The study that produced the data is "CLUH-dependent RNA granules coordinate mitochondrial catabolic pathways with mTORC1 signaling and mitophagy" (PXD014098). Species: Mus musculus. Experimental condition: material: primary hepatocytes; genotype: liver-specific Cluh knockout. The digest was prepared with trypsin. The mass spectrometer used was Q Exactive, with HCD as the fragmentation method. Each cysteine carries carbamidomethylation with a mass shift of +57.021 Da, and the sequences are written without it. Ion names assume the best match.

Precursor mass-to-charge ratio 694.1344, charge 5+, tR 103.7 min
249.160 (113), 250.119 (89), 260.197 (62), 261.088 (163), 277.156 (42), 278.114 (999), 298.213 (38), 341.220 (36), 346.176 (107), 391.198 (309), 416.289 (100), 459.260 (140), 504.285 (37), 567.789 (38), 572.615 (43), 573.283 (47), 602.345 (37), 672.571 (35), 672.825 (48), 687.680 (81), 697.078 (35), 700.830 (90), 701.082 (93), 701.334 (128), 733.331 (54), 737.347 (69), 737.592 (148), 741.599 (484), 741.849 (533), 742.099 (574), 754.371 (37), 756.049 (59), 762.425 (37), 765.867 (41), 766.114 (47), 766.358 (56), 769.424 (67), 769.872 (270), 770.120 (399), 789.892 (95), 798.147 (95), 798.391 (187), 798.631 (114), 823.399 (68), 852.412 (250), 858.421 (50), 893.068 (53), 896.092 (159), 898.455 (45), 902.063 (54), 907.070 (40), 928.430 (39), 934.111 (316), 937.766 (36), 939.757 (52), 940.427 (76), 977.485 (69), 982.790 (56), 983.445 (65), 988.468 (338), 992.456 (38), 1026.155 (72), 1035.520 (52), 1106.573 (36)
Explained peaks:
260.197 y2
416.289 y4
769.424 y7
898.455 y8
1035.520 y9
1106.573 y10
754.371 y13(2+)
789.892 y14(2+)
858.421 y15(2+)
572.615 y15(3+)
756.049 y20(3+)
823.399 y22(3+)
852.412 y23(3+)
896.092 y24(3+)
934.111 y25(3+)
988.468 y26(3+)
1026.155 y27(3+)
278.114 b2
391.198 b3
504.285 b4
261.088 b2-NH3
250.119 a2
249.160 internal IY-CO
277.156 internal IY
341.220 internal NII
Putative peptide: YNIIYNMSSDGRLSHHACQIAHEHTDGVIK (very high)
PTMs: only the fixed ones
Chemical formula: C148H228N46O47S2
Theoretical neutral mass: 3465.6306 Da
Share of listed intensity explained: 44%
Bond coverage: 17 of 29
Protein: Cytochrome P450 4A14 (Cyp4a14, O35728)
Taxon: Mus musculus
Neutral mass: 3465.636 Da